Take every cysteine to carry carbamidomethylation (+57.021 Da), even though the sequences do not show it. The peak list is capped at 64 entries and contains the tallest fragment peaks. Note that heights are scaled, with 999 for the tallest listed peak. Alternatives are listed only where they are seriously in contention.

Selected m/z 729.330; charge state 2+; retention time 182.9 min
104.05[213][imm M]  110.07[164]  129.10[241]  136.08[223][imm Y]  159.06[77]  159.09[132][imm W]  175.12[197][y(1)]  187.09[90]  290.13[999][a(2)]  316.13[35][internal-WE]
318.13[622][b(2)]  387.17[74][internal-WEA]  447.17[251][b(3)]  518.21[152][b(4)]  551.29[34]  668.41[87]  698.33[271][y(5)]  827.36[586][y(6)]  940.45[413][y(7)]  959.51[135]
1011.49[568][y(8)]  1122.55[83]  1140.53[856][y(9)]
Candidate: MWEAIETYMQR, 99%
Elemental formula: C64H96N16O19S2 | Calculated mass: 1456.6479 Da | Backbone bonds with an ion: 6 of 10 | Protein: aconitate hydratase (acnA-II, Q88KF4) | Location: 720-730 | Taxon: Pseudomonas putida | Stretches of unproven order: M1-W2, T7-Q10

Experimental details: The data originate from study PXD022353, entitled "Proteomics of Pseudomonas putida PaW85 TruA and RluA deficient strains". Taxon: Pseudomonas putida KT2440. Experimental condition: strain: PaW85 (KT2440 isogenic); material: whole cells; genotype: rluA deletion; medium: M9 glucose + casamino acids; time: mid-log phase. Digestion: trypsin. MS/MS acquired on LTQ Orbitrap XL.